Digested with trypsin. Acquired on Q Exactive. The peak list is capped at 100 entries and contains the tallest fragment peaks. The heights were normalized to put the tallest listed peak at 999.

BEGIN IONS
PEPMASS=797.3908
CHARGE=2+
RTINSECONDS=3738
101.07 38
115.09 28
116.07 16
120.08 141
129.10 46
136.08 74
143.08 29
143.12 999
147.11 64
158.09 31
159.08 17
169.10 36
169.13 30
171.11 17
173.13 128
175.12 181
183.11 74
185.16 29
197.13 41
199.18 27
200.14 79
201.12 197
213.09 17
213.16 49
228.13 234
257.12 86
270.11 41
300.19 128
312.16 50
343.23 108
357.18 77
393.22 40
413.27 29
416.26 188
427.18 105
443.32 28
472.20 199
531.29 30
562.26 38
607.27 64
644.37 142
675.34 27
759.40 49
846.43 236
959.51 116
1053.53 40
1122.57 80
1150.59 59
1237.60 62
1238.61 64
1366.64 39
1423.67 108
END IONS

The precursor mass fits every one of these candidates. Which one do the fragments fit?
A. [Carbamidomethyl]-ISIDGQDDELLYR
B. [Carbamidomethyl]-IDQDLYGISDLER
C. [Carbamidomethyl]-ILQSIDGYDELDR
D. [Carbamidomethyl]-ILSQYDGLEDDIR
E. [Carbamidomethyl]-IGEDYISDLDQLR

E, namely [Carbamidomethyl]-IGEDYISDLDQLR. The counts of b and y ions that match are 3 for A, 3 for B, 3 for C, 3 for D and 15 for E.

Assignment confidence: strong
Peak labels: 175.12: y1 | 416.26: y3 | 531.29: y4 | 644.37: y5 | 759.40: y6 | 846.43: y7 | 959.51: y8 | 1122.57: y9 | 1237.60: y10 | 1366.64: y11 | 1423.67: y12 | 171.11: b1 | 228.13: b2 | 357.18: b3 | 472.20: b4 | 158.09: y1-NH3 | 143.12: a1 | 200.14: a2 | 173.13: internal IS-CO | 183.11: internal IS-H2O | 201.12: internal IS | 101.07: immonium Q | 136.08: immonium Y | 1238.61: y10 iso1